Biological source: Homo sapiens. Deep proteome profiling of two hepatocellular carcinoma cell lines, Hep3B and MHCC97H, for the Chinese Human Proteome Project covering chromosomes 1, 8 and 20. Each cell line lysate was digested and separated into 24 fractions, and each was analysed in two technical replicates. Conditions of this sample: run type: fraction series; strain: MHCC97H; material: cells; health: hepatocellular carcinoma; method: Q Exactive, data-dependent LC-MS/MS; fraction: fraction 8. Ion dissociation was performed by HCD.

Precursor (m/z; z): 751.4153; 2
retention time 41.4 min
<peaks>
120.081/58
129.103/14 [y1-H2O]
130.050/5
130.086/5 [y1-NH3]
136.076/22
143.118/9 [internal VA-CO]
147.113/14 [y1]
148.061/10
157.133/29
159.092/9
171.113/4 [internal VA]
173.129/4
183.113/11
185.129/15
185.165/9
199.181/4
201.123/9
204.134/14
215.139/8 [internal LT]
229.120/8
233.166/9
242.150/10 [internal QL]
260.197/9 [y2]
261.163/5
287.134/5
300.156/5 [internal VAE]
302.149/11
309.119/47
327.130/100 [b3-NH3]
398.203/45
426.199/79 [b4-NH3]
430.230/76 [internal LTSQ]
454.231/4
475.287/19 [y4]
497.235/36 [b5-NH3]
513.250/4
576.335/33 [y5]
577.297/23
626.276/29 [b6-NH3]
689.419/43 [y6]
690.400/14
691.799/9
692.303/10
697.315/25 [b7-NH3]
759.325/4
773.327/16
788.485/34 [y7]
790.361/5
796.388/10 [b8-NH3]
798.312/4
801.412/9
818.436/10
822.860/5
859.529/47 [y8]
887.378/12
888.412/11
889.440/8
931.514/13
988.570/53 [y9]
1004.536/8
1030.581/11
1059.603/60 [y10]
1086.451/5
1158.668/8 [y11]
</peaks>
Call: QSQVAEAVLTSQLK
Est. probability: 0.99
Mods: none; Precursor mass error: +0.8 ppm; Explained intensity: 59%; Stretches of unproven order: Q1-Q3, S11-Q12